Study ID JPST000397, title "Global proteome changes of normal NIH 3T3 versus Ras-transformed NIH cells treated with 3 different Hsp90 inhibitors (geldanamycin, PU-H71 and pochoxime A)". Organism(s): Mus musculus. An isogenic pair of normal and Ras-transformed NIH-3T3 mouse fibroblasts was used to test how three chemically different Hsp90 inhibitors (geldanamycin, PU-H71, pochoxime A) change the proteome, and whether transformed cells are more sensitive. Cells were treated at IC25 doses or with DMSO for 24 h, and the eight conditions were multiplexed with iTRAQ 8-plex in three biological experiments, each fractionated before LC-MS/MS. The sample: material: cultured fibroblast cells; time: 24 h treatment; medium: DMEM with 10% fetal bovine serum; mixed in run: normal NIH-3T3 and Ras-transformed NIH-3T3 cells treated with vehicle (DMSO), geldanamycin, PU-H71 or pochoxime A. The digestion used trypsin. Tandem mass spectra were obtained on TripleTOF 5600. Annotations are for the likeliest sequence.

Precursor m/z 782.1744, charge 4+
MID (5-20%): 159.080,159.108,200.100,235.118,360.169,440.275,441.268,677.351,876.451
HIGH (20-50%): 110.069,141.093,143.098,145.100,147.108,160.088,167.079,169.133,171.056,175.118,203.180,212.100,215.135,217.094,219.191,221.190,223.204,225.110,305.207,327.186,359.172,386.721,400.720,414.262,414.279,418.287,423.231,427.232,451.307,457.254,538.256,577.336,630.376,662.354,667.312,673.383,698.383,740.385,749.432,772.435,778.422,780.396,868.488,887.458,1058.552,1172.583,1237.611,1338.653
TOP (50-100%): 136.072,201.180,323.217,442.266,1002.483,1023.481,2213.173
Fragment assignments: 110.07 is H immonium | 175.12 is y1+ | 327.19 is b3++ | 359.17 is int(PNF) | 400.72 is b4++ | 414.28 is a1+ | 423.23 is y3+ | 441.27 is int(LVVE) | 442.27 is b1+ | 538.26 is y4+ | 667.31 is y5+ | 778.42 is int(EK[+304.2054]DT) | 780.40 is y6+ | 1023.48 is y8+ | 1237.61 is y10+ | 1338.65 is y11+ | 2213.17 is y16+
Proposed peptide: [+304.2054]-HPNFLVVEK[+304.2054]DTTINEIEDTFR
Assignment confidence: near certain, 99%
Elemental formula: C126[13C]14H221N35[15N]2O43
Calculated mass: 3124.6654 Da
Mass error: +1.0 ppm
Intensity explained: 33%
Bonds covered: 12 of 20
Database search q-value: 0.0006
Protein match: V-type proton ATPase subunit F (Atp6v1f, Q9D1K2)
Protein positions: 33-53
Protein's organism: Mus musculus